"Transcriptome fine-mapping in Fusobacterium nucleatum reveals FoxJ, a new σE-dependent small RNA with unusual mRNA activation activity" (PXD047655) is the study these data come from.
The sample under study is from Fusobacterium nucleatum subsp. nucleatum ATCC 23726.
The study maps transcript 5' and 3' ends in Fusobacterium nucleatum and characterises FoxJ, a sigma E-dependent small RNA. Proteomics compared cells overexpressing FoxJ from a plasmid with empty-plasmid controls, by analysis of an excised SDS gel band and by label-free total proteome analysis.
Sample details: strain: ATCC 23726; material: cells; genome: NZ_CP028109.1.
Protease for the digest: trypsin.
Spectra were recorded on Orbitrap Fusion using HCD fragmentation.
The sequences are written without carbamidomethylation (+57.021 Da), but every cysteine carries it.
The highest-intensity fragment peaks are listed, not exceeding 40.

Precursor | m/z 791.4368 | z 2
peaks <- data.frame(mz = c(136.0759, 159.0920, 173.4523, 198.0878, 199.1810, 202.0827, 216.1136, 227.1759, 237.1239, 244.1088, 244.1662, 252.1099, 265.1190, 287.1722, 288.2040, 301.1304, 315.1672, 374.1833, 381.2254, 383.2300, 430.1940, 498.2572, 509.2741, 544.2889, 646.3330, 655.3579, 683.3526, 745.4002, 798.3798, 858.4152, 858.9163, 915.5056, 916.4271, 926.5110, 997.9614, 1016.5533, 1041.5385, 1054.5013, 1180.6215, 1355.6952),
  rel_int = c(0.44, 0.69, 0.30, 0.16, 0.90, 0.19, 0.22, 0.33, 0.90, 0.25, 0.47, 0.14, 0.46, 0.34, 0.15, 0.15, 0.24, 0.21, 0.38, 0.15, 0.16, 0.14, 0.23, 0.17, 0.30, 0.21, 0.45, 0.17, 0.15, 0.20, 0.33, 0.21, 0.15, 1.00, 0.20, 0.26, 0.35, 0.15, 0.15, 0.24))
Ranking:
1. LLSGGIDPTALYHPK, probability 0.90
Formula: C73H116N18O21; Explained intensity: 43%; Protein: Transcription termination factor Rho (rho, Q8RG42); Location: 274-288; Taxon: Fusobacterium nucleatum; Measured neutral mass: 1580.859 Da; Stretches of unproven order: S3-I6, P8-L11, P14-K15
Fragment annotation: y2 (244.1662) | y3 (381.2254) | y4 (544.2889) | y8 (926.5110) | y9 (1041.5385) | y13 (1355.6952) | b2 (227.1759) | a2 (199.1810) | SGG internal (202.0827) | LSGG internal (315.1672) | PTAL internal (383.2300) | PTALYH internal (683.3526) | Y immonium (136.0759)
Looks chimeric with: GTGWYTGIVHNTFK (2+), giving y4 (509.2741) | y5 (646.3330) | y6 (745.4002) | y8 (915.5056) | y9 (1016.5533)